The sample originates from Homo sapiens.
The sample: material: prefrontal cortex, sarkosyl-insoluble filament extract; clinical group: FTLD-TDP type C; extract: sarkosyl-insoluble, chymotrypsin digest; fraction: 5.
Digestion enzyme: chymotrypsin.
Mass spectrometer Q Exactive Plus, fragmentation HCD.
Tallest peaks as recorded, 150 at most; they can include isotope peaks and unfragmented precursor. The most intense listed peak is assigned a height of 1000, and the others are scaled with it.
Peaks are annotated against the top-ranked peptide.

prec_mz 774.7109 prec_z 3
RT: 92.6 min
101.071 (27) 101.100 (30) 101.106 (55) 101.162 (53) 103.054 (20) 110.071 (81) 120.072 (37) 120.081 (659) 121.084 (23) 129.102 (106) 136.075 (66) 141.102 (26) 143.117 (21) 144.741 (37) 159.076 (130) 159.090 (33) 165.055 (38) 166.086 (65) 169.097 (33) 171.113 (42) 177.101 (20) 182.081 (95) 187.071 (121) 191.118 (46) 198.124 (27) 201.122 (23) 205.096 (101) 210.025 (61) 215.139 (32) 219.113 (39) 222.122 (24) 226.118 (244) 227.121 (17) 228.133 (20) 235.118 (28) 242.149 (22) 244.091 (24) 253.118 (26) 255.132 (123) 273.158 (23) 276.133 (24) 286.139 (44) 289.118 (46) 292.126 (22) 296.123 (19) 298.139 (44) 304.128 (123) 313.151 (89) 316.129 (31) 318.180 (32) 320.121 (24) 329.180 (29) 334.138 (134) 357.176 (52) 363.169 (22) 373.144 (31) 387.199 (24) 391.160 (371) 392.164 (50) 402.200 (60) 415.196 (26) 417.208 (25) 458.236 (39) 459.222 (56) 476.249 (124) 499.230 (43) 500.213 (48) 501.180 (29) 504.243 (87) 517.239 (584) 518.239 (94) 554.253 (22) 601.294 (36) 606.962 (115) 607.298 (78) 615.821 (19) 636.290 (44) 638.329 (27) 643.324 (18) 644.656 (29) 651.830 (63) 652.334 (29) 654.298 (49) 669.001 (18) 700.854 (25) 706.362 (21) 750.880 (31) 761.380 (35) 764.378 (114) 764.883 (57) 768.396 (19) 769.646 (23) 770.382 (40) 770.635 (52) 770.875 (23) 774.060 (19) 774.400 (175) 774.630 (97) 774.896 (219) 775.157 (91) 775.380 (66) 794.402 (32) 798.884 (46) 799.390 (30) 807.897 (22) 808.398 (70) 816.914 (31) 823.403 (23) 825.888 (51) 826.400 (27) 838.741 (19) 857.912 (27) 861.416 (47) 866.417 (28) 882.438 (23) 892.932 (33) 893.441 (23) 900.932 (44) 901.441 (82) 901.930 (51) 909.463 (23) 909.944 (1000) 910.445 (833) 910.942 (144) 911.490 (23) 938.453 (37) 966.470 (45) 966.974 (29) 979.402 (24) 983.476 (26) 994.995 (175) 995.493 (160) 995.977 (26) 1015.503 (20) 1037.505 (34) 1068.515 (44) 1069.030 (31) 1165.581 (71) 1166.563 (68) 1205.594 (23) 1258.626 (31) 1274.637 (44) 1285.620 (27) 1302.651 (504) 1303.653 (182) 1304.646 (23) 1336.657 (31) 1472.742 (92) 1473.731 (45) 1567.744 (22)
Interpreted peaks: 205.096 = y(1); 292.126 = y(2); 517.239 = y(4); 654.298 = y(5); 1166.563 = y(9); 1336.657 = y(11); 761.380 = y(13)++; 861.416 = y(15)++; 909.944 = y(16)++; 994.995 = y(18)++; 187.071 = b(2); 334.138 = b(3); 391.160 = b(4); 504.243 = b(5); 601.294 = b(6); 499.230 = y(4)-H2O; 500.213 = y(4)-NH3; 636.290 = y(5)-H2O; 900.932 = y(16)-H2O++; 316.129 = b(3)-H2O; 373.144 = b(4)-H2O; 826.400 = b(16)-NH3++; 159.076 = a(2); 476.249 = a(5); 141.102 = PA-CO internal; 143.117 = GL-CO internal; 169.097 = PA internal; 171.113 = GL internal; 191.118 = AF-CO internal; 198.124 = PQ-CO internal; 219.113 = AF internal; 226.118 = PQ internal; 228.133 = NL internal; 235.118 = HP internal; 242.149 = AAV internal; 244.091 = EN internal; 276.133 = AFG internal; 298.139 = PAE internal; 313.151 = PQS internal; 318.180 = FGL internal; 554.253 = PAENAA internal; 101.071 = Imm-Q; 110.071 = Imm-H; 120.081 = Imm-F; 159.090 = Imm-W; 121.084 = Imm-F M+1; 227.121 = PQ internal M+1; 392.164 = b(4) M+1; 518.239 = y(4) M+1; 901.441 = y(16)-H2O++ M+1; 910.445 = y(16)++ M+1; 910.942 = y(16)++ M+2; 995.493 = y(18)++ M+1
Peptide: DAFGLPAENAAVERNLHPQSW, 99%
PTMs: none | Share of listed intensity explained: 56% | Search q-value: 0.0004 | Species: Homo sapiens